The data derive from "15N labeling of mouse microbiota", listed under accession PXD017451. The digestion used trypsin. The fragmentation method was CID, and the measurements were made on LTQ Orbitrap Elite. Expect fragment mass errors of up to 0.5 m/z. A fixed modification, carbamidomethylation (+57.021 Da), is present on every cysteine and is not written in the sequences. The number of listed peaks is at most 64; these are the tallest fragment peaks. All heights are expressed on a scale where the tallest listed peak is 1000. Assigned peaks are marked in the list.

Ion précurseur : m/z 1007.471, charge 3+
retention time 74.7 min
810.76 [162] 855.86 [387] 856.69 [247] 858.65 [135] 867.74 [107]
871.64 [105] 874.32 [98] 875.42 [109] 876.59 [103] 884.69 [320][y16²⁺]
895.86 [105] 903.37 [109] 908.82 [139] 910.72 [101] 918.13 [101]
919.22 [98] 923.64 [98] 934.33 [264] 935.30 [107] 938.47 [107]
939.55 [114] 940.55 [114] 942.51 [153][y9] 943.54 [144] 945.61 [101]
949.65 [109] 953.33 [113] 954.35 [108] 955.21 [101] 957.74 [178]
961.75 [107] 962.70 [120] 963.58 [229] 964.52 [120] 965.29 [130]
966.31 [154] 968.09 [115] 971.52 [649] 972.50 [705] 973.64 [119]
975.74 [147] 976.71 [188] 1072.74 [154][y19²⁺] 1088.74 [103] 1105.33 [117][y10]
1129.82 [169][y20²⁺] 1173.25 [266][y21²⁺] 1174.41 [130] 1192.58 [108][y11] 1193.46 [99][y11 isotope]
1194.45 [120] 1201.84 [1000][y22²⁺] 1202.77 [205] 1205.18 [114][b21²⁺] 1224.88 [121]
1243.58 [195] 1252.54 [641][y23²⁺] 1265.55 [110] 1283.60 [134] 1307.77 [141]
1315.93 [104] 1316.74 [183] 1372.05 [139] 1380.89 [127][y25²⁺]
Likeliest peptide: LFEQTGSNNYVFGLEESYGCLAGTHAR
Conf.: very high, 99%
PTMs: only the fixed ones | Intensity explained: 28% | Bonds covered: 11 of 26 | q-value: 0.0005 | Residues whose order the peaks leave open: L1-F2, E3-Q4, N9-V11, F12-E16, G19-L21, A22-R27